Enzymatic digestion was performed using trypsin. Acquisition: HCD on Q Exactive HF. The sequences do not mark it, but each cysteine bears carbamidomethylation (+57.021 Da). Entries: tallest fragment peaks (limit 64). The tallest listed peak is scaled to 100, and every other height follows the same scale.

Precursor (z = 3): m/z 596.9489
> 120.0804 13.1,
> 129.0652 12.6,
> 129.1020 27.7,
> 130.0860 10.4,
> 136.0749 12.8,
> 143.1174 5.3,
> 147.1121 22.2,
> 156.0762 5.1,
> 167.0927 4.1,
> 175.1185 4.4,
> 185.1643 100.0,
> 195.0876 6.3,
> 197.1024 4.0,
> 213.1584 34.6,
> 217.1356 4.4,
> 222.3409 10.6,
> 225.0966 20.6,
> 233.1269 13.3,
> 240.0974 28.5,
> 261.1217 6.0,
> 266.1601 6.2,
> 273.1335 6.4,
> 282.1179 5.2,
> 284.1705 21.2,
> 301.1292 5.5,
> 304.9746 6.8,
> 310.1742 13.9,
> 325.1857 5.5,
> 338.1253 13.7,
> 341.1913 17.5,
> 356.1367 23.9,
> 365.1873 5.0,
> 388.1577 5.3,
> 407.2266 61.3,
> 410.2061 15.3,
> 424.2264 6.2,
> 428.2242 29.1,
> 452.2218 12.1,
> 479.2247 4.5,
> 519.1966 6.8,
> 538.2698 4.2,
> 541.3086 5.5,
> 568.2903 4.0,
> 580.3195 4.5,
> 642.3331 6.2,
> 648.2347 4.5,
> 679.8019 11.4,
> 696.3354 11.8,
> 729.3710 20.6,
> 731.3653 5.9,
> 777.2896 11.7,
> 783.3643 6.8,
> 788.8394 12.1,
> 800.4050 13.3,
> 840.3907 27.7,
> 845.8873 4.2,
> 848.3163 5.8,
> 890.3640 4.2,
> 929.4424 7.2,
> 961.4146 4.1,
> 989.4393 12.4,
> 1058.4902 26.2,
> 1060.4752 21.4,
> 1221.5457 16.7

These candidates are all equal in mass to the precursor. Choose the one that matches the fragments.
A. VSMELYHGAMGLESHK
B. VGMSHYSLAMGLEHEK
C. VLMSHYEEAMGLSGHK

Answer: C, VLMSHYEEAMGLSGHK. Totals of matched b and y ions: 3 for A, 1 for B and 17 for C.

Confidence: almost certain
Fragment ions:
147.1121  y1
284.1705  y2
341.1913  y3
428.2242  y4
541.3086  y5
729.3710  y7
365.1873  y7 2+
800.4050  y8
929.4424  y9
1058.4902  y10
1221.5457  y11
679.8019  y12 2+
788.8394  y14 2+
213.1584  b2
568.2903  b5
989.4393  b8
1060.4752  b9
129.1020  y1-H2O
130.0860  y1-NH3
266.1601  y2-H2O
580.3195  y6-H2O
185.1643  a2
167.0927  int. GH-CO
195.0876  int. GH
197.1024  int. SH-CO
225.0966  int. SH
273.1335  int. HY-CO
282.1179  int. SGH
301.1292  int. HY
338.1253  int. MSH-H2O
356.1367  int. MSH
388.1577  int. SHY
519.1966  int. MSHY
136.0749  Y immonium